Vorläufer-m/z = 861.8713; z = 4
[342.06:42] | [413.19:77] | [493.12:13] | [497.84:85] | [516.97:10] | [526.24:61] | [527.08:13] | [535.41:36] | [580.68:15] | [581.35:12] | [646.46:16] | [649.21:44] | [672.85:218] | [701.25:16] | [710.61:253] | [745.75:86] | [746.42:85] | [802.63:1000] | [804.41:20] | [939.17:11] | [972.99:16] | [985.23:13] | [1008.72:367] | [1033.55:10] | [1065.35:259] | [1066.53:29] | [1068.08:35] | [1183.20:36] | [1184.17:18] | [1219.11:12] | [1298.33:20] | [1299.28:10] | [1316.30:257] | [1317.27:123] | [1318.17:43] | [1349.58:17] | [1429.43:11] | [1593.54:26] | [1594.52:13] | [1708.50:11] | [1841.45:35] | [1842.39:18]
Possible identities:
#1 [+229.1629]-MLPHAPGVQMQAIPEDAIPEES[+79.9663]GDEDEDD	probable, 90%
Modifications: a TMT 6/10/11-plex tag on the N-terminus and phosphorylation on S22; Molecular formula: C138[13C]4H220N34[15N]O58PS2; Calculated mass: 3443.4625 Da; Mass error: -1.9 ppm; Share of listed intensity explained: 70%; Cleavages seen: 5 of 28; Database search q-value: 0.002; From protein: Histone deacetylase 1 (HDAC1, Q13547); Protein positions: 372-400; Precursor neutral mass: 3443.456 Da
Interpreted peaks:
* 802.63 = b13(2+)
* 1008.72 = b17(2+)
* 1065.35 = b18(2+)
* 1316.30 = y11
* 710.61 = b11(2+)
* 1317.27 = y11 13C
* 745.75 = b12(2+)
* 1841.45 = y16
* 1298.33 = y11-H2O
* 1842.39 = y16 13C
* 1299.28 = y11-H2O 13C

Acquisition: Derived from Homo sapiens. Recorded for this sample: strain: HEK293T; material: cells; extract: phosphopeptide enrichment (Fe-NTA); fraction: 5. Proteins were cut into peptides with trypsin. MS instrument: Orbitrap Fusion Lumos | fragmentation: CID. MS2 resolution: low (0.5 m/z tolerance).